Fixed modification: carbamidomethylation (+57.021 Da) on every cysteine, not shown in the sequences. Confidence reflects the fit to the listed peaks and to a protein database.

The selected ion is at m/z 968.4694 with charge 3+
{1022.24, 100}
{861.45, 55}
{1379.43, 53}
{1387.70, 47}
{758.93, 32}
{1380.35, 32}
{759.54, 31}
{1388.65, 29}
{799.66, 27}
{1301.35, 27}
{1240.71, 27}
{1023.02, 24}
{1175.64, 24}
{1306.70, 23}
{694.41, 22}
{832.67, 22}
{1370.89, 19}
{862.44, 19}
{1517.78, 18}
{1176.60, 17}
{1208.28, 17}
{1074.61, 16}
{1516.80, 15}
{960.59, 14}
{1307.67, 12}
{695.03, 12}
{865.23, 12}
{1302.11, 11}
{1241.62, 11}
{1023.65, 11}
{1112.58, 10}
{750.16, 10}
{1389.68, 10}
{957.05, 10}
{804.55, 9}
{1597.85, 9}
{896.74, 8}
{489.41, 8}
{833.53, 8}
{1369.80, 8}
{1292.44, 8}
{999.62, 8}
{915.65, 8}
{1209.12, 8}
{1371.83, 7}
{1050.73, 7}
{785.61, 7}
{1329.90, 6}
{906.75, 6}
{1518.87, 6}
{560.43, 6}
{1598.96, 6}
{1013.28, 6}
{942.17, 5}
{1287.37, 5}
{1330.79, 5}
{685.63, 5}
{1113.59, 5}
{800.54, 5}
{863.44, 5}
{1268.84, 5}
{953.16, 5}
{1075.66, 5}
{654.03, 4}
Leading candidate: LAALGQNDTDLQM(ox)PIMTNVGDEAWGVK, very likely, 90%
Modifications: oxidation on M13
Precursor mass error: +0.8 ppm
Intensity explained: 75%
Bond coverage: 15 of 26
From protein: Acetyl-CoA decarbonylase/synthase complex subunit delta (acsD, A0AAC9QTQ6)
Peak labels:
489.41 → y4
560.43 → y5
654.03 → y12^2
685.63 → b13-18^2
694.41 → b13^2
750.16 → y14-18^2
758.93 → y14^2
799.66 → b15^2
804.55 → y7
832.67 → y15^2
861.45 → y8
862.44 → y8 iso1
865.23 → b16^2
896.74 → y16^2
906.75 → b17-18^2
915.65 → b17^2
953.16 → y17^2
960.59 → y9
999.62 → b10
1013.28 → b19-18^2
1022.24 → b19^2
1050.73 → b20^2
1074.61 → y10
1075.66 → y10 iso1
1112.58 → b11
1113.59 → b11 iso1
1175.64 → y11
1176.60 → y11 iso1
1208.28 → b23^2
1240.71 → b12
1241.62 → b12 iso1
1301.35 → b24^2
1306.70 → y12
1307.67 → y12 iso1
1329.90 → b25^2
1369.80 → b13-18
1379.43 → b26^2
1387.70 → b13
1388.65 → b13 iso1
1516.80 → y14
1597.85 → b15
1598.96 → b15 iso1

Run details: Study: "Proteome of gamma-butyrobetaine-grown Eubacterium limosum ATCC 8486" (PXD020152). The sample under study is from Eubacterium limosum. Recorded for this sample: strain: ATCC 8486; genome: CP019962.1; material: cells; treatment: gamma-butyrobetaine as growth substrate; dose: 50 mM; medium: defined anaerobic low salt medium. The peptides result from digestion with trypsin. Instrument for these spectra: Orbitrap Fusion. Fragment masses are of low resolution, good to about 0.5 m/z.